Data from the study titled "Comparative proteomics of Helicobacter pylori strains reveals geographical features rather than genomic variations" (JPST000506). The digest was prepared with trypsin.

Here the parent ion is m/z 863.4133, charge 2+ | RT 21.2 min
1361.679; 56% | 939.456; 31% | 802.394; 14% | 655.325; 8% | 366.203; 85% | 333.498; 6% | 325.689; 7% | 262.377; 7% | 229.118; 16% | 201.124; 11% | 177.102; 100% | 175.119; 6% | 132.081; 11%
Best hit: DLLEC(cam)GVHFGH(cam)QTR
Confidence in the match: 0.35
Peak identities:
1361.679; 56% "unknown" | 939.456; 31% "y7" | 802.394; 14% "y6" | 655.325; 8% "y5" | 366.203; 85% "unknown" | 333.498; 6% "unknown" | 325.689; 7% "unknown" | 262.377; 7% "unknown" | 229.118; 16% "b2" | 201.124; 11% "a2" | 177.102; 100% "unknown" | 175.119; 6% "y1" | 132.081; 11% "unknown"